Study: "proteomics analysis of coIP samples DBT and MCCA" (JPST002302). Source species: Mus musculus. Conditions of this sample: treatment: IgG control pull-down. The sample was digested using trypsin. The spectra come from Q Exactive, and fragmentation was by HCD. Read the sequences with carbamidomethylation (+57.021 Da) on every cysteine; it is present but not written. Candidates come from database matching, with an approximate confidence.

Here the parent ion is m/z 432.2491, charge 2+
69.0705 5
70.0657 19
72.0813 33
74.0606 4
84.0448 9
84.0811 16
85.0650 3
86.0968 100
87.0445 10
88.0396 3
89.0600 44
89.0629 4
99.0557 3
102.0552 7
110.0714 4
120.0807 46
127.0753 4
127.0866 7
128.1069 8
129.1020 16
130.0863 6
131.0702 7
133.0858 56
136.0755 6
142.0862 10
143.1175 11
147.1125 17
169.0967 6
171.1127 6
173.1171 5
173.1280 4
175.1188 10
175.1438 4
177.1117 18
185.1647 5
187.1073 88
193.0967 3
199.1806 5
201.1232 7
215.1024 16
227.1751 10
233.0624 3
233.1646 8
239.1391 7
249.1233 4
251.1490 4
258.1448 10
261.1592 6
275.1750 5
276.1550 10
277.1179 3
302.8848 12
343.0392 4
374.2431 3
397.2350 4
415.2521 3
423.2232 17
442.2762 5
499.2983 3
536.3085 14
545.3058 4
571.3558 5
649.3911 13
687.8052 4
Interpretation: DVILFEK, 90%
Modified residues: none
Monoisotopic mass: 862.4800 Da
Error: +4.2 ppm
Matched intensity: 58%
Cleavages seen: 5 of 6
Protein match: Plasminogen (Plg, P20918)
Species: Mus musculus
Precursor neutral mass: 862.484 Da
Order not fixed by the main ion series: D1-V2
Annotated peaks: Imm-V 72.0813, Imm-E-H2O 84.0448, Imm-K-NH3 84.0811, Imm-L/I 86.0968, a1 88.0396, Imm-E 102.0552, Imm-F 120.0807, y1-H2O 129.1020, y1-NH3 130.0863, y1 147.1125, a2 187.1073, internal IL-CO 199.1806, b2 215.1024, internal IL 227.1751, internal LF-CO 233.1646, internal FE-CO 249.1233, y2-H2O 258.1448, internal LF 261.1592, y2 276.1550, internal FE 277.1179, internal ILF 374.2431, y3 423.2232, y4 536.3085, y5 649.3911